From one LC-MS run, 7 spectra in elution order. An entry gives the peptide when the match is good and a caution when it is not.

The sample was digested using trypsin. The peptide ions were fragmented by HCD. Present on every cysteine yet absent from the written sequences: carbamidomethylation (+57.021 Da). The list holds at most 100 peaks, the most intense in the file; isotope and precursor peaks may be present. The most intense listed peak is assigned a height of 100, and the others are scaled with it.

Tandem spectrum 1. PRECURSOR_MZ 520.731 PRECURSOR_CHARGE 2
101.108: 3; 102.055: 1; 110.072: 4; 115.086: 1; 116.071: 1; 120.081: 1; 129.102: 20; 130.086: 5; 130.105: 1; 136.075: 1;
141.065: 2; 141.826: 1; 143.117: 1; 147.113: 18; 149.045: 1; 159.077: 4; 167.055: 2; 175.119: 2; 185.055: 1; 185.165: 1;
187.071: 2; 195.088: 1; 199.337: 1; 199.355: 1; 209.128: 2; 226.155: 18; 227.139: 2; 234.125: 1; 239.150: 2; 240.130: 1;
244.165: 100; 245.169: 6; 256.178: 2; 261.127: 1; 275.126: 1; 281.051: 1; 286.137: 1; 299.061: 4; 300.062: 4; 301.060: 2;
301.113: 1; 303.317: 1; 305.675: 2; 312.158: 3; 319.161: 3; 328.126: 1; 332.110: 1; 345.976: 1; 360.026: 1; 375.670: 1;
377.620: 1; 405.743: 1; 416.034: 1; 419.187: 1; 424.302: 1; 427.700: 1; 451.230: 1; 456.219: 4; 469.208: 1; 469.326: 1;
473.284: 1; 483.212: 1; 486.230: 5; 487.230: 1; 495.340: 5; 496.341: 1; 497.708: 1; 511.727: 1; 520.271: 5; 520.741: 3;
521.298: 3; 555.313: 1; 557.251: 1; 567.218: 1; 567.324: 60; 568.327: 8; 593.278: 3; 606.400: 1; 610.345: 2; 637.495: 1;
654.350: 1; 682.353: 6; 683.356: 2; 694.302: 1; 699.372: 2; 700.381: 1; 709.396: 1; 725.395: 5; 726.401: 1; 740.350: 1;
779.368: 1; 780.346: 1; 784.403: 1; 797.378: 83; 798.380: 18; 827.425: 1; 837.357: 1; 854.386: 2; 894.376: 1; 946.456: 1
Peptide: GENFHHGDK
Estimated confidence: 0.90
Mods: none; Molecular formula: C44H61N15O15; Matched intensity: 16%; Protein: Enolase 1 (ENO1, P00924); Protein positions: 428-436; Precursor neutral mass: 1039.447 Da
Fragment matches: 101.108: imm K, 102.055: imm E, 110.072: imm H, 120.081: imm F, 129.102: y1-H2O, 130.086: y1-NH3, 130.105: y1-H2O M+1, 147.113: y1, 159.077: a2, 187.071: b2, 301.113: b3, 319.161: y3, 419.187: y7-NH3++, 427.700: y7++, 456.219: y4, 483.212: y8-H2O++, 511.727: precursor-H2O++, 593.278: y5, 740.350: y6, 837.357: y7-NH3, 854.386: y7

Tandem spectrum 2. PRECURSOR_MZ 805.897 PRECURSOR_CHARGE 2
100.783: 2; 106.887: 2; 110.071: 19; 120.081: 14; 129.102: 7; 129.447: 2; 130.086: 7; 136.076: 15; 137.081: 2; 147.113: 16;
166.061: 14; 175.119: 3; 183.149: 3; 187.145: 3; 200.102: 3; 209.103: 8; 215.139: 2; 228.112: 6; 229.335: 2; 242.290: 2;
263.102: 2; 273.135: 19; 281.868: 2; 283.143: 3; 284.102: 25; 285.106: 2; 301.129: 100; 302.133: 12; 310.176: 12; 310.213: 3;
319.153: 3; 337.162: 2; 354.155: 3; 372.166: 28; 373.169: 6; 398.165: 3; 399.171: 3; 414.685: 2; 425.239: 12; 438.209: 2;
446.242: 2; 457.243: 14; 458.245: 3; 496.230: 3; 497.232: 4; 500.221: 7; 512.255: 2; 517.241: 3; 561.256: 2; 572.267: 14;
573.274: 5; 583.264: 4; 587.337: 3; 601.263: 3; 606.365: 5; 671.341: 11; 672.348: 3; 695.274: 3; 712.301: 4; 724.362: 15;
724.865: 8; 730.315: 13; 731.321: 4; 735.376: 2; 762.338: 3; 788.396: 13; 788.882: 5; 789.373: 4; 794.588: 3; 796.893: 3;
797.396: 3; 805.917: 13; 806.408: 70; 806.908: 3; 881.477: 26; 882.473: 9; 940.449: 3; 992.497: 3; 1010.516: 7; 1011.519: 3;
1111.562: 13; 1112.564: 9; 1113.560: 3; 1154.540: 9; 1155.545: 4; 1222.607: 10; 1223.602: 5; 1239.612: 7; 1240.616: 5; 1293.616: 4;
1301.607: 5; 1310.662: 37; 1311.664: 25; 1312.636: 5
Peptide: YHAQTEPIVDFYK
Estimated confidence: 0.99
Mods: none; Molecular formula: C76H107N17O22; Matched intensity: 71%; Precursor neutral mass: 1609.779 Da
Fragment matches: 110.071: imm H, 120.081: imm F, 129.102: y1-H2O, 130.086: y1-NH3, 136.076: imm Y, 147.113: y1, 200.102: AQ internal, 209.103: HA internal, 263.102: DF internal, 273.135: a2, 301.129: b2, 302.133: b2 M+1, 310.176: y2, 310.213: PIV internal, 337.162: HAQ internal, 354.155: b3-H2O, 372.166: b3, 373.169: b3 M+1, 425.239: PIVD internal, 438.209: HAQT internal, 457.243: y3, 458.245: y3 M+1, 500.221: b4, 572.267: y4, 573.274: a5, 583.264: b5-H2O, 601.263: b5, 671.341: y5, 672.348: y5 M+1, 712.301: b6-H2O, 724.362: y12++, 724.865: y12++ M+1, 730.315: b6, 731.321: b6 M+1, 796.893: precursor-H2O++, 797.396: precursor-H2O++ M+1, 881.477: y7, 882.473: y7 M+1, 940.449: b8, 992.497: y8-H2O, 1010.516: y8, 1011.519: y8 M+1, 1111.562: y9, 1112.564: y9 M+1, 1113.560: y9 M+2, 1154.540: b10, 1155.545: b10 M+1, 1222.607: y10-NH3, 1223.602: y10-NH3 M+1, 1239.612: y10, 1240.616: y10 M+1, 1293.616: y11-NH3, 1301.607: b11, 1310.662: y11, 1311.664: y11 M+1

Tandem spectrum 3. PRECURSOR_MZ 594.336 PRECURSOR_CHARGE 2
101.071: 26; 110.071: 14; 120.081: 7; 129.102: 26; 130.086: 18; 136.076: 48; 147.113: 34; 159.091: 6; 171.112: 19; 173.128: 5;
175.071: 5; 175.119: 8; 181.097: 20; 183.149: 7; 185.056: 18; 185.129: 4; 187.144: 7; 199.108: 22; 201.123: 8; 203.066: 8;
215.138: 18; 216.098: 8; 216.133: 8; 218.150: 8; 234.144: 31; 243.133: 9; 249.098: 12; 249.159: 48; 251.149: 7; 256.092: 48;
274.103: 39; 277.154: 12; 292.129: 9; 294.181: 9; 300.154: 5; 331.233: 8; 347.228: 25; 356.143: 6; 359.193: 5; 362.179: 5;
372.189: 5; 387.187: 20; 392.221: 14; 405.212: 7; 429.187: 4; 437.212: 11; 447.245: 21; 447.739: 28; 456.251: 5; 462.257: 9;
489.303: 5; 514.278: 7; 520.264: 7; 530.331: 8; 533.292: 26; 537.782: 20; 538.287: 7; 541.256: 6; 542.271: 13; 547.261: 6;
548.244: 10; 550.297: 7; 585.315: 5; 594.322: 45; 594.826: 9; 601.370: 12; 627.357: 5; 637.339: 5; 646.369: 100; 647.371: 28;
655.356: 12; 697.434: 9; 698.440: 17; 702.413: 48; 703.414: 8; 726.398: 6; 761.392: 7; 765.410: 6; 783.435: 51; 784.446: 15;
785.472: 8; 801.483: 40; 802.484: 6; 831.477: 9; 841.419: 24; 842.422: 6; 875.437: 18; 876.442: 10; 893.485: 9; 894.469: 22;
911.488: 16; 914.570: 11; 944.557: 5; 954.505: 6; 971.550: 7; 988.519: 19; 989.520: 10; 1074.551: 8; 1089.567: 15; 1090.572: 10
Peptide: DSALVTAAQLAK
Estimated confidence: 0.99
Mods: none; Molecular formula: C51H90N14O18; Matched intensity: 27%; Precursor neutral mass: 1186.657 Da
Fragment matches: 101.071: imm Q, 129.102: y1-H2O, 130.086: y1-NH3, 147.113: y1, 175.071: a2, 185.056: b2-H2O, 201.123: y2-NH3, 203.066: b2, 218.150: y2, 256.092: b3-H2O, 274.103: b3, 331.233: y3, 359.193: a4, 372.189: TAAQ internal, 387.187: b4, 530.331: y5, 601.370: y6, 702.413: y7, 703.414: y7 M+1, 801.483: y8, 802.484: y8 M+1, 914.570: y9

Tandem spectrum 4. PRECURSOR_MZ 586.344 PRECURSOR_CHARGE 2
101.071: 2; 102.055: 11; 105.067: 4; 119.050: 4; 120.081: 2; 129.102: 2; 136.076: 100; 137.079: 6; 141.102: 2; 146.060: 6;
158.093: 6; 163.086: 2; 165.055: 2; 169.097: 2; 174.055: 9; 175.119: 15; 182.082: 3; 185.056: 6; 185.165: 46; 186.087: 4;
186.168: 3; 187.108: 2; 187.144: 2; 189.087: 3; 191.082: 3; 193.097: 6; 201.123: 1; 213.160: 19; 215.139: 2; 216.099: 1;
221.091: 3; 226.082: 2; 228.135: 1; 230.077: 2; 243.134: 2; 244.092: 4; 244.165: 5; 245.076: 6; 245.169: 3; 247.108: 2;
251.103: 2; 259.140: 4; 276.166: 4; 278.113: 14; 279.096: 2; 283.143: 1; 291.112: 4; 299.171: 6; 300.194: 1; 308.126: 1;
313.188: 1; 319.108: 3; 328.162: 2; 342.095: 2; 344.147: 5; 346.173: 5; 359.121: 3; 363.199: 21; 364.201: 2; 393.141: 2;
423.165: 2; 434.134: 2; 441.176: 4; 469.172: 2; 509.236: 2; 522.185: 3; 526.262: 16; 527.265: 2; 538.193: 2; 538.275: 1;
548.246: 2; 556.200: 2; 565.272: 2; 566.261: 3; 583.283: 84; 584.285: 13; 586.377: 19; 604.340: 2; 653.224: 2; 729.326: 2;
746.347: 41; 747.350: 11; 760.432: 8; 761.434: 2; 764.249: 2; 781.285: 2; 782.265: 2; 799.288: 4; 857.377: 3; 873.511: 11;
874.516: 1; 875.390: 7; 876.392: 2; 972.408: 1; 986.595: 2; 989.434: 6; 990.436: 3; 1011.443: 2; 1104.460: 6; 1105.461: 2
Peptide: unassigned
Precursor neutral mass: 1170.673 Da

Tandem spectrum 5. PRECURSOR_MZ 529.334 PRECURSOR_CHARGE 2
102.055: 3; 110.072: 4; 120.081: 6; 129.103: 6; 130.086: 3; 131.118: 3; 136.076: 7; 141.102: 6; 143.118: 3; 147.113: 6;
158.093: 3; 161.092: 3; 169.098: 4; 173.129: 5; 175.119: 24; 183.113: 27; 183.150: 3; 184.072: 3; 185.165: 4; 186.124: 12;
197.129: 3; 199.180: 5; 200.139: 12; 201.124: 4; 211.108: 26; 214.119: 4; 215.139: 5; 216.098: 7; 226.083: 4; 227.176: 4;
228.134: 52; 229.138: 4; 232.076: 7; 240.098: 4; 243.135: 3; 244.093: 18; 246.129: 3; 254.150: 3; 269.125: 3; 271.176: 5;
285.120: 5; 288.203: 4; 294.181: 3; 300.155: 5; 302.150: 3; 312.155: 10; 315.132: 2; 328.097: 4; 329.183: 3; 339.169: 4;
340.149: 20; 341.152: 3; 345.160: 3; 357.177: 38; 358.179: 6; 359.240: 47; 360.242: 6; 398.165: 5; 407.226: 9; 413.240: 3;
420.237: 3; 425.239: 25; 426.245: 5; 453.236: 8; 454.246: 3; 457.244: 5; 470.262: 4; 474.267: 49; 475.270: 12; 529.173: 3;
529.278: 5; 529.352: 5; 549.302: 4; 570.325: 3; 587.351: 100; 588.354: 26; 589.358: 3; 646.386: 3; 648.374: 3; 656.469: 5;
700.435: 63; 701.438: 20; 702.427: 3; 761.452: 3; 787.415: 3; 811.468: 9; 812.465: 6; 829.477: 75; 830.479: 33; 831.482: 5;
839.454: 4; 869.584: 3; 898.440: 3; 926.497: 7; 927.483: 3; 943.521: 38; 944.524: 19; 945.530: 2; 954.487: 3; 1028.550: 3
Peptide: unassigned
Precursor neutral mass: 1056.653 Da

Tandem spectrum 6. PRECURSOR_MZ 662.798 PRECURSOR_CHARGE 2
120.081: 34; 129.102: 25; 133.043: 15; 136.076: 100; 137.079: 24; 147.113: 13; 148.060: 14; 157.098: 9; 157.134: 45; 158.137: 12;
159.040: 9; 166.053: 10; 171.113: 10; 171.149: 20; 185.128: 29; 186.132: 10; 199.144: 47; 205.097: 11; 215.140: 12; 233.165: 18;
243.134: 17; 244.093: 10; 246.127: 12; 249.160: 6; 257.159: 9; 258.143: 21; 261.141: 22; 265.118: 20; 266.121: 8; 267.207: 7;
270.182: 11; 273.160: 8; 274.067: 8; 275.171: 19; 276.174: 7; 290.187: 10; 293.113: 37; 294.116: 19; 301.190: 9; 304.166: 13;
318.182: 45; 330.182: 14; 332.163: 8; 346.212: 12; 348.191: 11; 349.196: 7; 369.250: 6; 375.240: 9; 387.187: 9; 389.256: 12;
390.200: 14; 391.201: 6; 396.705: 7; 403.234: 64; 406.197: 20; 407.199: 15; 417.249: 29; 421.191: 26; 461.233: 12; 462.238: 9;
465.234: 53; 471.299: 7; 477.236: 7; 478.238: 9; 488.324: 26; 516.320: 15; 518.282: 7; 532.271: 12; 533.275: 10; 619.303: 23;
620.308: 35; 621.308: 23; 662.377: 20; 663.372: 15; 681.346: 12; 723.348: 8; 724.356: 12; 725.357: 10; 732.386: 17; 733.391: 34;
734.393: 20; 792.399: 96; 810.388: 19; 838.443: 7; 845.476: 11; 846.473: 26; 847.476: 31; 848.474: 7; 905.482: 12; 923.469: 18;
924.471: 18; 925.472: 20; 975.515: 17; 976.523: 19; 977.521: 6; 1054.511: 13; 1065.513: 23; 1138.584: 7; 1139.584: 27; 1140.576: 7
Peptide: (carb)-DDQLEYLEEK
Estimated confidence: 0.35
Precursor neutral mass: 1323.581 Da
Fragment matches: 129.102: y1-H2O, 136.076: imm Y, 137.079: imm Y M+1, 147.113: y1, 159.040: b1, 258.143: y2-H2O, 274.067: b2, 387.187: y3-H2O, 518.282: y4, 681.346: y5, 810.388: y6, 923.469: y7, 924.471: y7 M+1, 925.472: y7 M+2

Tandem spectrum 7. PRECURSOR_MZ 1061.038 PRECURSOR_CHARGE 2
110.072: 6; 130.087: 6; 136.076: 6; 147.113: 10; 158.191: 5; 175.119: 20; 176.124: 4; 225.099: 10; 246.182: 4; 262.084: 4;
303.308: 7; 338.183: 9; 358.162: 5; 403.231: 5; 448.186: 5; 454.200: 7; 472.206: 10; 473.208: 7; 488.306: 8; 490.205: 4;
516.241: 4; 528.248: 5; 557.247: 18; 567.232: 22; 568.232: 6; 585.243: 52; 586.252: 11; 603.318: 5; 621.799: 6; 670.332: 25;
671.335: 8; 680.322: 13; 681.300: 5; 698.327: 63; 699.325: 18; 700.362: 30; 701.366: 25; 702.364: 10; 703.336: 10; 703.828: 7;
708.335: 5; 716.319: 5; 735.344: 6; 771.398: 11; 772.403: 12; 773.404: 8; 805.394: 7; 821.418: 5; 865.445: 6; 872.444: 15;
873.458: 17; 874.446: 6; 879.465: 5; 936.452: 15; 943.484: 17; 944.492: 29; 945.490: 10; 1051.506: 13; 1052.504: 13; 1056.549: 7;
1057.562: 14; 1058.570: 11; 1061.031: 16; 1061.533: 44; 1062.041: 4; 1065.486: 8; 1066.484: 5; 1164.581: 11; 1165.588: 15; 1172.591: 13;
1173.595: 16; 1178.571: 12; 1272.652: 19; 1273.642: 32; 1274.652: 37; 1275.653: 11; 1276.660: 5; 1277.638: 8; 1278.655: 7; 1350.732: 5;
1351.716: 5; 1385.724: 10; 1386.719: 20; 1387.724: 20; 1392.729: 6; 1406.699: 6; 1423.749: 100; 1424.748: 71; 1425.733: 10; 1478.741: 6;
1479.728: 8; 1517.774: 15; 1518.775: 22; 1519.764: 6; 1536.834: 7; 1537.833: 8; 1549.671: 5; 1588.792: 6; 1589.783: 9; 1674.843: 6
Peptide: CTVSHIPGYINYLDELVK
Estimated confidence: 0.99
Mods: only the fixed ones; Molecular formula: C96H149N23O29S; Matched intensity: 42%; Precursor neutral mass: 2120.061 Da
Fragment matches: 110.072: imm H, 130.087: y1-NH3, 136.076: imm Y, 147.113: y1, 246.182: y2, 262.084: b2, 338.183: SHI internal, 358.162: LDE internal, 448.186: b4, 488.306: y4, 557.247: a5, 567.232: b5-H2O, 568.232: b5-H2O M+1, 585.243: b5, 586.252: b5 M+1, 621.799: b11++, 670.332: a6, 671.335: a6 M+1, 680.322: b6-H2O, 698.327: b6, 699.325: b6 M+1, 703.336: b12++, 708.335: PGYINY internal, 872.444: y15-NH3++, 879.465: y7, 1052.504: precursor-NH3++, 1061.031: precursor++, 1406.699: y12-NH3, 1423.749: y12, 1424.748: y12 M+1, 1536.834: y13, 1537.833: y13 M+1